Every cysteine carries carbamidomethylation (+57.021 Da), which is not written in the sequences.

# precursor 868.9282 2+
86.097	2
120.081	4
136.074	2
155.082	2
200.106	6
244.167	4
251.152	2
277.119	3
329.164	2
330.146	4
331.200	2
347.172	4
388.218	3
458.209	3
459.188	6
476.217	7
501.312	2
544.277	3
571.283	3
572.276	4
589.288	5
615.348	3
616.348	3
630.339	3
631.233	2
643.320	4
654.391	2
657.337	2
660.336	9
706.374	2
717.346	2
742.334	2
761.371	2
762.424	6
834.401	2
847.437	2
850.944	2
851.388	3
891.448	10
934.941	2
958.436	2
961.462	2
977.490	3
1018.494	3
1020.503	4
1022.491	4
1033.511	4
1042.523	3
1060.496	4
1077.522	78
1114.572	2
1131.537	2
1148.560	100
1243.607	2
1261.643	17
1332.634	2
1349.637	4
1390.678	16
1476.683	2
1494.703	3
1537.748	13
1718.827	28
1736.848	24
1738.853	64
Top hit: QAFEIAGEEFNLGSPK (confident)
Calculated mass: 1735.8417 Da
Precursor mass error: +0.1 ppm
Explained intensity: 70%
Source protein: DNA polymerase I (polA, C3K6S9)
Taxon: Pseudomonas fluorescens
Precursor neutral mass: 1735.842 Da
Interpreted peaks: {"y(2)": 244.17, "y(3)": 331.20, "y(4)": 388.22, "y(5)": 501.31, "y(6)": 615.35, "y(7)": 762.42, "y(8)": 891.45, "y(9)": 1020.50, "y(10)": 1077.52, "y(11)": 1148.56, "y(12)": 1261.64, "y(13)": 1390.68, "y(14)": 1537.75, "b(2)": 200.11, "b(3)": 347.17, "b(4)": 476.22, "b(5)": 589.29, "b(6)": 660.34, "b(7)": 717.35, "b(12)": 1349.64, "y(10)-NH3": 1060.50, "y(11)-NH3": 1131.54, "y(12)-H2O": 1243.61, "b(3)-H2O": 329.16, "b(3)-NH3": 330.15, "b(4)-H2O": 458.21, "b(4)-NH3": 459.19, "b(5)-H2O": 571.28, "b(5)-NH3": 572.28, "b(6)-NH3": 643.32, "b(12)-NH3": 1332.63, "b(14)-NH3": 1476.68, "parent": 1736.85, "int FE": 277.12, "imm(L/I)": 86.10, "imm(F)": 120.08}

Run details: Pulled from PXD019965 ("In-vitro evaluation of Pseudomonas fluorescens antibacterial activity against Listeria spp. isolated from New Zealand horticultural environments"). The sample was taken from Pseudomonas fluorescens. The sample: material: cells; medium: BHI broth; time: 24 h growth; extract: whole-cell lysate, tryptic digest. Protease used: trypsin. Which instrument? TripleTOF 6600.